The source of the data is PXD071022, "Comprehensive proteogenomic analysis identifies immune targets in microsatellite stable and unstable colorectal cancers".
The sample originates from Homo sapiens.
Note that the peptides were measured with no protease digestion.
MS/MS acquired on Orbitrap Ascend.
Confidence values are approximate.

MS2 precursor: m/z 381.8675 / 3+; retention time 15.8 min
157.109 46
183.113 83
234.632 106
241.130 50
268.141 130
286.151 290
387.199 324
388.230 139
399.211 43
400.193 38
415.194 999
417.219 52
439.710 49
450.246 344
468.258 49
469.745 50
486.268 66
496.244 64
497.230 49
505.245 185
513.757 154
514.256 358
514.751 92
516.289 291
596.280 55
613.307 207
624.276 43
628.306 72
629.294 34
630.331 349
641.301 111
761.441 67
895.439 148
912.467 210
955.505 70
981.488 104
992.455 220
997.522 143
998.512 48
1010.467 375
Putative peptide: REEVNQRNV (secure)
Mods: none | Molecular formula: C45H78N18O17 | Mass error: +1.3 ppm | Cleavages seen: 7 of 8 | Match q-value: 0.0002 | Protein match: Nuclear receptor-binding protein (NRBP1, Q9UHY1) | Residues: 68-76 | Organism: Homo sapiens | Residues the ladder does not order: R1-E2
Fragment annotation: 415.19 b3, 630.33 y5, 387.20 a3, 516.29 y4, 286.15 b2, 912.47 b7, 613.31 y5-17, 505.25 b8-17(2+), 513.76 b8(2+), 895.44 b7-17, 388.23 y3, 268.14 b2-18, 628.31 b5, 399.21 int(NQR)